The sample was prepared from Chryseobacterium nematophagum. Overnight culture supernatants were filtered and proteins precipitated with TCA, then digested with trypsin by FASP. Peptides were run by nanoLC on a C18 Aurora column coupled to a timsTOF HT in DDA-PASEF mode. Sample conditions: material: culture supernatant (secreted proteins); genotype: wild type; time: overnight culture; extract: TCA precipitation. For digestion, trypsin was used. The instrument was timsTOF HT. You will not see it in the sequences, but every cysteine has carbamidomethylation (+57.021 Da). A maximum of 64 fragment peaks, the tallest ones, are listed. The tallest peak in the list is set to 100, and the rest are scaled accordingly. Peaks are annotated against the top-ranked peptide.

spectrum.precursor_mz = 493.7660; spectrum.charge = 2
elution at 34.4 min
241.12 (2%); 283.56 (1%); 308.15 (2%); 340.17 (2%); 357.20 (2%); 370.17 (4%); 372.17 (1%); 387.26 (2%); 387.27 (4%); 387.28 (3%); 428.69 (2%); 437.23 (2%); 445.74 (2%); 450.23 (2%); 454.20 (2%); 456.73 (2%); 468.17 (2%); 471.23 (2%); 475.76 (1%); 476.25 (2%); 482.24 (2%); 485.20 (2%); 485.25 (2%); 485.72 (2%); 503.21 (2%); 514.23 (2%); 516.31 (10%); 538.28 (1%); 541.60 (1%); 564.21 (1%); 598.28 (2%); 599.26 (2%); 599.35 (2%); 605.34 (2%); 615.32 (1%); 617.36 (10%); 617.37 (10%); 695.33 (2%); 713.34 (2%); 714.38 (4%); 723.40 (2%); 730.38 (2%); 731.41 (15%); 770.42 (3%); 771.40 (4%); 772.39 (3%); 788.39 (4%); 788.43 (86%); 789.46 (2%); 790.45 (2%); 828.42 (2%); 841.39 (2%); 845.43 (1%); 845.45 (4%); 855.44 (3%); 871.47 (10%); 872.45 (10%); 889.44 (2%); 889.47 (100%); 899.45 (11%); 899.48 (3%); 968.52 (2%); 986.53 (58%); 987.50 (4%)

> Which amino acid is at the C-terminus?
Arginine, written R.

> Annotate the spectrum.
387.27 y3+; 516.31 y4+; 617.36 y5+; 731.41 y6+; 788.43 y7+; 889.47 y8+; 370.17 b4+; 471.23 b5+; 713.34 b7+; 599.35 y5-H2O+; 714.38 y6-NH3+; 357.20 y6-H2O++; 770.42 y7-H2O+; 771.40 y7-NH3+; 871.47 y8-H2O+; 872.45 y8-NH3+; 454.20 b5-NH3+; 695.33 b7-H2O+; 485.25 parent-NH3++; 986.53 parent+

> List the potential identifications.
PTGNTEIVR, probability 99%

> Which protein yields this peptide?
GEVED domain-containing protein (D1632_14010, A0A3M7L7G9), residues 1564 to 1572 (not unique: other genes encoding it, 2).